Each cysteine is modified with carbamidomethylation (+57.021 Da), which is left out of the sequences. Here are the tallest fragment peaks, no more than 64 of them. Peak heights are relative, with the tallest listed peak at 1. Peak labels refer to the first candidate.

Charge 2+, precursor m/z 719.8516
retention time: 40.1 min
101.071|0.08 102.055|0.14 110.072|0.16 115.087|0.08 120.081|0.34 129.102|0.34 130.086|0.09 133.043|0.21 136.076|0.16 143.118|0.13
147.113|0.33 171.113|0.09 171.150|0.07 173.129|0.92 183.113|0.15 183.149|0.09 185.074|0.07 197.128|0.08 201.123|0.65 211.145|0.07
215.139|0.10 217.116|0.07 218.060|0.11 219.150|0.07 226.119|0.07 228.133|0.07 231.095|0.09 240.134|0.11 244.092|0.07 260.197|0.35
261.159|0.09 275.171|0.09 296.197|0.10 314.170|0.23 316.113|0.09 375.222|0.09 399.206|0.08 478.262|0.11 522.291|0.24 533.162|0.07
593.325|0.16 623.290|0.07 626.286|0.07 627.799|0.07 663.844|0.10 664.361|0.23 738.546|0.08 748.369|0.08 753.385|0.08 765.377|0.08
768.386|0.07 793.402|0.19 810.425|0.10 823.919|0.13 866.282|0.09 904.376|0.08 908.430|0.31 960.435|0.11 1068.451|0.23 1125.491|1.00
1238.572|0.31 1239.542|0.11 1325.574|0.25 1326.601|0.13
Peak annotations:
147.113,y1 +K
260.197,y2 +L
375.222,y3 +D
522.291,y4 +F
593.325,y5 +A
664.361,y6 +A
793.402,y7 +E
908.430,y8 +D
1068.451,y9 +C
1125.491,y10 +G
1238.572,y11 +L
201.123,b2 +IS
129.102,y1-H2O
130.086,y1-NH3
183.113,b2-H2O
296.197,b3-H2O
173.129,a2
143.118,internal LG-CO
171.113,internal LG
218.060,internal GC
316.113,internal DEA
102.055,Imm-E
120.081,Imm-F
133.043,Imm-C(cam)
Match: ISLGCDEAAFDLK
Confidence: 0.99
Runners-up: -
Elemental formula: C62H99N15O22S | Precursor mass error: +5.3 ppm | Share of listed intensity explained: 64% | Cleavages seen: 11 of 12 | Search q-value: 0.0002 | Protein's organism: Anaerostipes caccae | Order not fixed by the main ion series: I1-S2

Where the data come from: The study covers Anaerostipes caccae and Pseudoramibacter alactolyticus. Proteins were cut into peptides with trypsin. Which instrument and fragmentation? Q Exactive and HCD.